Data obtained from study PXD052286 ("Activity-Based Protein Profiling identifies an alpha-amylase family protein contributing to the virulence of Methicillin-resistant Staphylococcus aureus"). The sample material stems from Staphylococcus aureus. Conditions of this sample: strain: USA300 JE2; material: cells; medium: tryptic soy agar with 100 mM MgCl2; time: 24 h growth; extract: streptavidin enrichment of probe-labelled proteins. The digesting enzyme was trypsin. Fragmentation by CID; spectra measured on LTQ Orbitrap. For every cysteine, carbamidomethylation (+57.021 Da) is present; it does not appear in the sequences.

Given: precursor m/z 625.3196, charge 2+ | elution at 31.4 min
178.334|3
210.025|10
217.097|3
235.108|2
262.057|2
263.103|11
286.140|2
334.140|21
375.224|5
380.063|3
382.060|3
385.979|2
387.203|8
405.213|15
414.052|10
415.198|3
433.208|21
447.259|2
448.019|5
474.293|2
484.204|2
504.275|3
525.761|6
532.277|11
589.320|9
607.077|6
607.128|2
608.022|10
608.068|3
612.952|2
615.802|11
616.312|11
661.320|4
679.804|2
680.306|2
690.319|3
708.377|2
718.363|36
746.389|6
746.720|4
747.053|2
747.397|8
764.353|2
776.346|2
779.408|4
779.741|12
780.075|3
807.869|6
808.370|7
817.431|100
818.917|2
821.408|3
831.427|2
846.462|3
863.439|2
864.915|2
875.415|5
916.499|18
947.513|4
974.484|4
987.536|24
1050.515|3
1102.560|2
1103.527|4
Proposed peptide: FDAVVEDVVEK [secure, 99%]
Formula: C56H88N12O20
Mass error: +0.7 ppm
Share of listed intensity explained: 63%
Cleavages seen: 10 of 10
Species: Staphylococcus aureus
Measured neutral mass: 1248.625 Da
Residues the ladder does not order: none
Assigned peaks: 235.11 (a2), 263.10 (b2), 286.14 (int(DAV)), 334.14 (b3), 375.22 (y3), 405.21 (a4), 415.20 (b4-H2O), 433.21 (b4), 474.29 (y4), 532.28 (b5), 589.32 (y5), 616.31 (prec-H2O²⁺), 661.32 (b6), 718.36 (y6), 776.35 (b7), 817.43 (y7), 875.42 (b8), 916.50 (y8), 974.48 (b9), 987.54 (y9), 1102.56 (y10), 1103.53 (b10)